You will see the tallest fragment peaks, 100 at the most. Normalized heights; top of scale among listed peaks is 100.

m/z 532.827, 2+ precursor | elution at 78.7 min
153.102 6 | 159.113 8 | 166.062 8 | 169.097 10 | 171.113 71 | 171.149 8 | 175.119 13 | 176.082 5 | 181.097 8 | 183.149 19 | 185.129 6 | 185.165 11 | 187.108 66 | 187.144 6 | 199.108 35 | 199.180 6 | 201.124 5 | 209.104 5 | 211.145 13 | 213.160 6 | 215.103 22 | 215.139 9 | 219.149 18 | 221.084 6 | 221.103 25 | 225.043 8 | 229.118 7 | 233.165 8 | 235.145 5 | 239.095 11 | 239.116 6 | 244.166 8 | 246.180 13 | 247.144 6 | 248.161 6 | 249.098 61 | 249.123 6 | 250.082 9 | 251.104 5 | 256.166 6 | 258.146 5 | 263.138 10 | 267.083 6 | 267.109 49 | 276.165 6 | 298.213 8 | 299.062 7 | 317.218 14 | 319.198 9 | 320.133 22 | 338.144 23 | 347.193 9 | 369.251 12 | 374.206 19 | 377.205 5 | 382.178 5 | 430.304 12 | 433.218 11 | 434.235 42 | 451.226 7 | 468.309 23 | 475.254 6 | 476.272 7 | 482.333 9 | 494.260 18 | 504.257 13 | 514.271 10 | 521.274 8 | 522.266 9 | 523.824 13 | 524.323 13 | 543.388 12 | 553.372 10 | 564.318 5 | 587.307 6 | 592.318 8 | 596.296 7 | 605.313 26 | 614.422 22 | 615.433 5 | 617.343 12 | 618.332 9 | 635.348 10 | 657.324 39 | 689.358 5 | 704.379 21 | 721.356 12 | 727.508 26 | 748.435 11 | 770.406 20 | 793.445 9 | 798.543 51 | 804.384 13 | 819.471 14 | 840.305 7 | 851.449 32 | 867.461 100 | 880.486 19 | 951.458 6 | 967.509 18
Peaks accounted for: 246.18 [y2 +VK], 317.22 [y3 +A], 430.30 [y4 +L], 543.39 [y5 +L], 614.42 [y6 +A], 727.51 [y7 +L], 798.54 [y8 +A], 468.31 [y9++ +H], 267.11 [b2 +EH], 338.14 [b3 +A], 451.23 [b4 +L], 522.27 [b5 +A], 635.35 [b6 +L], 748.44 [b7 +L], 819.47 [b8 +A], 249.10 [b2-H2O], 320.13 [b3-H2O], 433.22 [b4-H2O], 504.26 [b5-H2O], 617.34 [b6-H2O], 239.12 [a2], 523.82 [p-H2O++], 256.17 [internal-ALA], 298.21 [internal-LAL], 369.25 [internal-ALAL], 524.32 [p-H2O++ iso1]
Call: EHALALLAVK, confident
Modified residues: none
Monoisotopic mass: 1063.6390 Da
Matched intensity: 31%
Cleavages seen: 8 of 9
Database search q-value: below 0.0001
Neutral mass: 1063.639 Da
Looks chimeric with: DVFVEVETK, charge 2, m/z 533.28; its peaks: 215.10 [b2], 248.16 [y2], 377.21 [y3], 476.27 [y4], 605.31 [y5], 704.38 [y6], 851.45 [y7]

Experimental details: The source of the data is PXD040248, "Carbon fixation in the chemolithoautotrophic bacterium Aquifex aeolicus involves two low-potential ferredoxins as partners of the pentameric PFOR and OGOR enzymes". This one is from Aquifex aeolicus. Proteolytic enzyme: trypsin. Spectra were recorded on Q Exactive using HCD fragmentation.